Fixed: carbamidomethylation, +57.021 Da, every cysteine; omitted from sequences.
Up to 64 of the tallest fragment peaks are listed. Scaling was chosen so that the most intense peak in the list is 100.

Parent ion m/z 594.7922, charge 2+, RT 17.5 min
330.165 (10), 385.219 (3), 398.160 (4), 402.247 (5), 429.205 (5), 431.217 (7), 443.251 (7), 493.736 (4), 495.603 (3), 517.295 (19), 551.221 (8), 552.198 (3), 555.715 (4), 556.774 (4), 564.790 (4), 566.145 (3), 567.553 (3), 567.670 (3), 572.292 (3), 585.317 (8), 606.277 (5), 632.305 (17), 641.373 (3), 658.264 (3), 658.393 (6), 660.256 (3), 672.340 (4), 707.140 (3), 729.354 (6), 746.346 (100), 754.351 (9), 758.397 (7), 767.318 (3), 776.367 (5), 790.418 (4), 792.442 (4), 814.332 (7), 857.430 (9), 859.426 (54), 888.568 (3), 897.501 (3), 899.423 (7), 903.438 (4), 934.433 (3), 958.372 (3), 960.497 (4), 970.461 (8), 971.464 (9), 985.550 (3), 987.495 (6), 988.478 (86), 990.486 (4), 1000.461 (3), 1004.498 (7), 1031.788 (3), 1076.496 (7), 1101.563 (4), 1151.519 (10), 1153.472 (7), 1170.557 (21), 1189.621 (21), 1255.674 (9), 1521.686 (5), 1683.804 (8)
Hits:
* SIQ(deam)INDDAVGR (prob. 0.90)
Elemental formula: C48H81N15O20
Calculated mass: 1187.5782 Da
Precursor error: -7.0 ppm
Backbone bonds with an ion: 6 of 10
Order not shown by the fragments: A8-R11
Peaks accounted for:
330.165  b3
385.219  y4-NH3
402.247  y4
443.251  b4
632.305  y6
746.346  y7
859.426  y8
970.461  y9-H2O
971.464  y9-H2O isotope
988.478  y9
1101.563  y10

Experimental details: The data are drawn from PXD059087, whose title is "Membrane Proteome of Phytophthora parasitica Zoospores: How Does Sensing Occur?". The origin of the sample is Phytophthora nicotianae. Recorded for this sample: material: zoospore flagella membrane fraction; time: zoospore stage; medium: V8 liquid medium, then 2% water agar for 7 days, zoospores released in water; extract: membrane-enriched (Mem-PER), SDS-PAGE gel band in-gel tryptic digest. Cleaved with trypsin. Spectrometer: timsTOF Pro.